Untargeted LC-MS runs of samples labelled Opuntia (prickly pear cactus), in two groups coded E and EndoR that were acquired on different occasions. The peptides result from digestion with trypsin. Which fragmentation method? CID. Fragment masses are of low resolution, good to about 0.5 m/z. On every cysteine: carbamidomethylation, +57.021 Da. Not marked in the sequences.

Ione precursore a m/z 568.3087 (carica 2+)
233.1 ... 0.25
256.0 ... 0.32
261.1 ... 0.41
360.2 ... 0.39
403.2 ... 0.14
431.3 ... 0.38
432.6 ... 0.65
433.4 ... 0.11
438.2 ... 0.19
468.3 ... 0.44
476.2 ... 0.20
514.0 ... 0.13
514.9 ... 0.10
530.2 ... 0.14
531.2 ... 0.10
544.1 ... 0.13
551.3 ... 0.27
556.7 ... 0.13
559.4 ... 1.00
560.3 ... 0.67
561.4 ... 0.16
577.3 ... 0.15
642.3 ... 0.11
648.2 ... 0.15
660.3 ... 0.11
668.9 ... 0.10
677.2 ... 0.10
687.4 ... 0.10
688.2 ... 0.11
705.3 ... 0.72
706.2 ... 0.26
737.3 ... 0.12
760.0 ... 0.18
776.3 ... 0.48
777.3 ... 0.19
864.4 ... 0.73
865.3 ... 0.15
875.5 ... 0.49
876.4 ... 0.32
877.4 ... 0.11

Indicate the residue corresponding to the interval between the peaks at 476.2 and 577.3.
The two peaks differ by 101.1; this matches threonine (T), residue mass 101.0.

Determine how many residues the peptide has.
Length: 12 residues.

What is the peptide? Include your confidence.
IFVAGATGNTGK (confident)

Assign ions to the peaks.
233.1 a2 | 261.1 b2 | 360.2 b3 | 403.2 a4 | 431.3 b4 | 438.2 y10 2+ | 476.2 y5 | 559.4 prec-H2O 2+ | 577.3 y6 | 642.3 b7-H2O | 648.2 y7 | 660.3 b7 | 687.4 y8-H2O | 705.3 y8 | 706.2 y8 isotope | 776.3 y9 | 777.3 y9 isotope | 875.5 y10 | 876.4 y10 isotope

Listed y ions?
y5, y6, y7, y8, y9 and y10.

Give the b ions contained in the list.
b2, b3, b4 and b7.

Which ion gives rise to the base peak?
m/z 559.4: prec-H2O 2+, the whole peptide after loss of water.

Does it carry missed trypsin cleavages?
None.